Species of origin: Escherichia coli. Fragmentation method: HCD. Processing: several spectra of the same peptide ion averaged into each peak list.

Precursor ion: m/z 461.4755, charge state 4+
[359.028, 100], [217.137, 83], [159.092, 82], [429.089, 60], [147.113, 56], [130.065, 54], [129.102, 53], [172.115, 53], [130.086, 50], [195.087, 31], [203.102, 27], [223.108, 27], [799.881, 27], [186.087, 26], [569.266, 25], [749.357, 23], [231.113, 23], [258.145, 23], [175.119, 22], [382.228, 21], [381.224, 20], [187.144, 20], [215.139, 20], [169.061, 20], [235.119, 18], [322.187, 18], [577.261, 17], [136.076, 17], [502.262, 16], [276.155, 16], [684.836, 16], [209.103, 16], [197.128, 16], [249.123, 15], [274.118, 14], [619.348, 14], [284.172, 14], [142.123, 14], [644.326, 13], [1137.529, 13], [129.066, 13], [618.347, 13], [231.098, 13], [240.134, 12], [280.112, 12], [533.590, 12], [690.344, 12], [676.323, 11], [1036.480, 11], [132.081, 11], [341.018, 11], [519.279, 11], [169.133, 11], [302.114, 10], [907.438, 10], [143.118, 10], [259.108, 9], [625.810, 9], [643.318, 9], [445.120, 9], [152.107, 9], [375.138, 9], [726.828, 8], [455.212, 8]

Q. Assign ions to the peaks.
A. a2 (217.137), Imm-W (159.092), y1 (147.113), y1-H2O (129.102), y1-NH3 (130.086), y3-NH3(2+) (223.108), y12(2+) (799.881), y11(2+) (749.357), y2-H2O (258.145), y4 (577.261), y2 (276.155), y10(2+) (684.836), y12(3+) (533.590), y5 (690.344), y10-NH3(2+) (676.323)

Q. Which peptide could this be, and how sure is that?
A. MLTEQQRHELDWEK
Est. probability: 99%

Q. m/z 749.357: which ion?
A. mz=749.357; ion=y11(2+); description=the last 11 residues (EQQRHELDWEK), charge 2+

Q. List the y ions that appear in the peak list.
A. y1, y2, y4, y5, y10, y11 and y12.